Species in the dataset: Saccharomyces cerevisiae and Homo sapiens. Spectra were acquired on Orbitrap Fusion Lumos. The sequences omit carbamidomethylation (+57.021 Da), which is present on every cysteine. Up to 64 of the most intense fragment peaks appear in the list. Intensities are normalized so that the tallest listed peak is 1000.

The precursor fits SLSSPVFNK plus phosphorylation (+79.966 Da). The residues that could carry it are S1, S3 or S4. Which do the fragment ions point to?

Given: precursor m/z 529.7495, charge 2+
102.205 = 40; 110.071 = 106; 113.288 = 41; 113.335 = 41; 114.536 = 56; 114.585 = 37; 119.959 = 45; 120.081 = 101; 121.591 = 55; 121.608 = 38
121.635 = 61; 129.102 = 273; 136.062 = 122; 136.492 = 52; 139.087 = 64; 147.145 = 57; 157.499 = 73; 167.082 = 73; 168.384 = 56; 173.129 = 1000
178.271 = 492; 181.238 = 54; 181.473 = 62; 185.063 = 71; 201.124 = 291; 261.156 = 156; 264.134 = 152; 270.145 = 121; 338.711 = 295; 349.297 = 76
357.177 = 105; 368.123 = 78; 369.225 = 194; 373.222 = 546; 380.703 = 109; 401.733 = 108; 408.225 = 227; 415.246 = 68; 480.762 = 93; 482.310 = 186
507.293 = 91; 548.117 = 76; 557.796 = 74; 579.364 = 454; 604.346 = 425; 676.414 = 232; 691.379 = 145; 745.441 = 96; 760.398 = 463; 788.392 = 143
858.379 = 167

The modification lies on S3, hence SLS[+79.9663]SPVFNK. There is a fit between b3 at 368.123 and y6 at 691.379 and S3, and none between b3 at 368.123 and y6 at 691.379 and S4. The evidence from b2 at 201.124 and y7 at 858.379 fits S3 and not S1.

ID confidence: fairly high
Peak identities:
imm F: 120.08
y1-H2O: 129.10
a2: 173.13
b2: 201.12
y2: 261.16
b3-H3PO4: 270.15
b4-H3PO4: 357.18
b3: 368.12
y7-H3PO4^2: 380.70
y3: 408.23
p-H3PO4^2: 480.76
y4: 507.29
y5: 604.35
y6: 691.38
y7-H3PO4: 760.40
y7: 858.38